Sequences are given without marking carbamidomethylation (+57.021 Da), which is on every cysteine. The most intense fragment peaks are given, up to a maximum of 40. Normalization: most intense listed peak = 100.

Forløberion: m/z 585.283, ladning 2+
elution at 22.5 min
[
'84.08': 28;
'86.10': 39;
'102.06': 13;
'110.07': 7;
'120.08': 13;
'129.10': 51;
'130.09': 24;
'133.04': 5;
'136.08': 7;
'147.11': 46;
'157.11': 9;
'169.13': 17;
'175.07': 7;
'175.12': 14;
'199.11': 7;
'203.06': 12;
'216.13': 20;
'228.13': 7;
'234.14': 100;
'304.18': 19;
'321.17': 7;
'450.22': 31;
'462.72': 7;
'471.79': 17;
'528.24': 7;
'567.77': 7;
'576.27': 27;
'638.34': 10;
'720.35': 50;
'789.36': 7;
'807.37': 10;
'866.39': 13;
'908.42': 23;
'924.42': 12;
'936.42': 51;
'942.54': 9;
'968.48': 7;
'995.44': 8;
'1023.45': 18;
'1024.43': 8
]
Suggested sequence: RFPGFDSESK (prob. 99%)
Molecular formula: C52H76N14O17
Monoisotopic mass: 1168.5513 Da
Bond coverage: 4 of 9
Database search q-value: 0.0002
Species: Psylliodes chrysocephalus
Neutral mass: 1168.551 Da
Order not fixed by the main ion series: R1-F2, P3-D6, S7-E8
Peak identities:
[
'84.08': 28 "immonium K-NH3";
'86.10': 39 "?";
'102.06': 13 "immonium E";
'110.07': 7 "?";
'120.08': 13 "immonium F";
'129.10': 51 "y(1)-H2O";
'130.09': 24 "y(1)-NH3";
'133.04': 5 "?";
'136.08': 7 "?";
'147.11': 46 "y(1)";
'157.11': 9 "?";
'169.13': 17 "?";
'175.07': 7 "internal-DS-CO";
'175.12': 14 "?";
'199.11': 7 "?";
'203.06': 12 "internal-DS";
'216.13': 20 "y(2)-H2O";
'228.13': 7 "?";
'234.14': 100 "y(2)";
'304.18': 19 "b(2)";
'321.17': 7 "?";
'450.22': 31 "y(4)";
'462.72': 7 "?";
'471.79': 17 "?";
'528.24': 7 "?";
'567.77': 7 "?";
'576.27': 27 "?";
'638.34': 10 "?";
'720.35': 50 "b(6)";
'789.36': 7 "?";
'807.37': 10 "?";
'866.39': 13 "y(8)";
'908.42': 23 "a(8)";
'924.42': 12 "?";
'936.42': 51 "b(8)";
'942.54': 9 "?";
'968.48': 7 "?";
'995.44': 8 "?";
'1023.45': 18 "b(9)";
'1024.43': 8 "?"
]

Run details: The biological source of the sample is Psylliodes chrysocephalus. The sample was digested using trypsin. Tandem mass spectra were obtained on Q Exactive by means of HCD fragmentation.